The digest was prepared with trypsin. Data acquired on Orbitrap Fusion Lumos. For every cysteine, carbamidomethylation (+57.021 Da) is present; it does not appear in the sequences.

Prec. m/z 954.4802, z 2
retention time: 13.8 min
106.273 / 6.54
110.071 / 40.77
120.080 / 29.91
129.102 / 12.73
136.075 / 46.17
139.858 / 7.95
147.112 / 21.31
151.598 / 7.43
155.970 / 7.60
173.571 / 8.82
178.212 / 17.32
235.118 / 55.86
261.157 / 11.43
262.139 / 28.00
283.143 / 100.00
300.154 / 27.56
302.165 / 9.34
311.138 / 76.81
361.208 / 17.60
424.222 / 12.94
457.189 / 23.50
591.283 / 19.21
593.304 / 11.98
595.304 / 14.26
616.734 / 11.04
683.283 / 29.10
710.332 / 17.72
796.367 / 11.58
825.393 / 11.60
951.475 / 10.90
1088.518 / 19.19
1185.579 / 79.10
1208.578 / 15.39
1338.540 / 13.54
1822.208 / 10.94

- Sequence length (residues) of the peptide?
  Residue count: 16.

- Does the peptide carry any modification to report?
  No, there is none to report.

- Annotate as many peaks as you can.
  H immonium = 110.07 | F immonium = 120.08 | y1-H2O = 129.10 | Y immonium = 136.08 | y1 = 147.11 | int(PH) = 235.12 | int(FI) = 261.16 | y2 = 262.14 | a2 = 283.14 | int(IAD) = 300.15 | b2 = 311.14 | y3 = 361.21 | b3 = 424.22 | int(PHLQD) = 591.28 | y10^2+ = 593.30 | y5 = 595.30 | y6 = 710.33 | y8 = 951.48 | y9 = 1088.52 | y10 = 1185.58

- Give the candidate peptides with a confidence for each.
  YFIADLPHLQDSFVDK
Posterior probability: 99%